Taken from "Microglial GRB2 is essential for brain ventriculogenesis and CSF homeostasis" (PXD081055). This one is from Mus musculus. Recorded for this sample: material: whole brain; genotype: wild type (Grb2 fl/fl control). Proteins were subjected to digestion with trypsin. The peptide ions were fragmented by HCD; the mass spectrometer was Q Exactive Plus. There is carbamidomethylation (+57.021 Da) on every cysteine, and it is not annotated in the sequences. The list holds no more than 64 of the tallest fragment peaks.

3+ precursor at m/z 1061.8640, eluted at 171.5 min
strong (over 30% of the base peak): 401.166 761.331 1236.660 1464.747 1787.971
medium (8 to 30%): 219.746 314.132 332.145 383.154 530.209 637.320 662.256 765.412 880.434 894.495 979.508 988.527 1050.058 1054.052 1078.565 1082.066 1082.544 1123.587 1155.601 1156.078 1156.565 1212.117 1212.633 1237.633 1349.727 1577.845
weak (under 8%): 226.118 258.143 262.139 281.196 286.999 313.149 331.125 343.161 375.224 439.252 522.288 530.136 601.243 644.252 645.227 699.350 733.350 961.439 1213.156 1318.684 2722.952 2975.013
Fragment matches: 258.143: internal SAV | 262.139: y2+ | 314.132: b3-H2O+ | 331.125: internal SEN | 332.145: b3+ | 343.161: internal ENV | 375.224: y3+ | 401.166: b4-H2O+ | 439.252: internal PLLD | 522.288: y4+ | 530.209: b5-H2O+ | 637.320: y5+ | 644.252: b6-H2O+ | 645.227: b6-NH3+ | 662.256: b6+ | 761.331: b7+ | 765.412: y6+ | 880.434: y7+ | 894.495: y16++ | 979.508: y8+ | 1050.058: y20-CH4SO++ | 1078.565: y9+ | 1082.066: y20++ | 1123.587: y21-CH4SO++ | 1155.601: y21++ | 1212.117: y22++ | 1236.660: y11+ | 1318.684: y24++ | 1349.727: y12+ | 1464.747: y13+ | 1577.845: y14+ | 1787.971: y16+
Best hit: [Acetyl]-TSTSENVLFGM[Oxidation]GNPLLDISAVVDKDFLDK [99%]
Modified residues: acetylation on the N-terminus and oxidation on M11; Chemical formula: C140H223N33O49S; Mass error: +0.3 ppm; Bonds covered: 19 of 28; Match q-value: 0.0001; Protein: Isoform 2 of Adenosine kinase (Adk, P55264-2); Residues: 2-30; Observed mass: 3182.570 Da; Order not shown by the fragments: T1-T3, S4-E5, G10-N13, P14-L15, S19-A20, D28-K29